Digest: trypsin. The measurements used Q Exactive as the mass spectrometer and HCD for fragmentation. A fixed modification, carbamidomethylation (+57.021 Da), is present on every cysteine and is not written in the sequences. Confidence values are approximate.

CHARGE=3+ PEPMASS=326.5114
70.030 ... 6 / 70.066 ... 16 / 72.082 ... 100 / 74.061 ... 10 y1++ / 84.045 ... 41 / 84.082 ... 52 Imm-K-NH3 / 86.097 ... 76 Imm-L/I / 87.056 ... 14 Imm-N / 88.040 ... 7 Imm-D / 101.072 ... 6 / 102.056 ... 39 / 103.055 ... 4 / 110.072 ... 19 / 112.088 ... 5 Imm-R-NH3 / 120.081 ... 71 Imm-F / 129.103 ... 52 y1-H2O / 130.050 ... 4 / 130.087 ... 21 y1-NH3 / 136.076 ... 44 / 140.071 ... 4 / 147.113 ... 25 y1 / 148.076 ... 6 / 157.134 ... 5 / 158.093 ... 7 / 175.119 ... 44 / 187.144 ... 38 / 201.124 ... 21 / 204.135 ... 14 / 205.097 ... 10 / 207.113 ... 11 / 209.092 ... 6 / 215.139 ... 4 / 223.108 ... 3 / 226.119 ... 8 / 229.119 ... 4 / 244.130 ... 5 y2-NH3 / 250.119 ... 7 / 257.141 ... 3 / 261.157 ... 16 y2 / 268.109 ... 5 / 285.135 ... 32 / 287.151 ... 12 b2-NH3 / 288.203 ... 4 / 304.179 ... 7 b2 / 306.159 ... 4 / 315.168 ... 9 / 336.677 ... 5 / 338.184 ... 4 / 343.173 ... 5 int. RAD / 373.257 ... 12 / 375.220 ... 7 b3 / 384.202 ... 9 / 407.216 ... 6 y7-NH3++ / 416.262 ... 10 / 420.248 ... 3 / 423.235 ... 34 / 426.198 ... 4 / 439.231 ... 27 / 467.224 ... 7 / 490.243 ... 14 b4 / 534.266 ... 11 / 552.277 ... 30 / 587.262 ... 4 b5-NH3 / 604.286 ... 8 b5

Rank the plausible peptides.
FRADNLNK, probability 99%